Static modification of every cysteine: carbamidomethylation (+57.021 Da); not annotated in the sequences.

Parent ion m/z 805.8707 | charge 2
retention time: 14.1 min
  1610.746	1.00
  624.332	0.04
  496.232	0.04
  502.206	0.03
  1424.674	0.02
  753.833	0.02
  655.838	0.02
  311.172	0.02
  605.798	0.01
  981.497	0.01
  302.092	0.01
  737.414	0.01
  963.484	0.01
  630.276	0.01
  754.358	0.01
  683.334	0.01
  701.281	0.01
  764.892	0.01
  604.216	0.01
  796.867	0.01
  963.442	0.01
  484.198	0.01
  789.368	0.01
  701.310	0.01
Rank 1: GEDVTQEDIKGEYK
Estimated confidence: very strong
Modifications: none | Elemental formula: C68H107N17O28 | Calculated mass: 1609.7471 Da | Error: -12.6 ppm | Explained intensity: 90% | Cleavages seen: 8 of 13 | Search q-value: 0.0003 | Observed mass: 1609.727 Da | Peptide ends: one end was not made by the enzyme
Peaks accounted for:
* 1610.746 = prec
* 624.332 = y5
* 496.232 = y4
* 502.206 = b5
* 1424.674 = y12
* 605.798 = y10++
* 981.497 = y8
* 302.092 = b3
* 737.414 = y6
* 963.484 = y8-H2O
* 630.276 = b6
* 796.867 = prec-H2O++
* 484.198 = b5-H2O

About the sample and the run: Enzymatic digestion was performed using trypsin.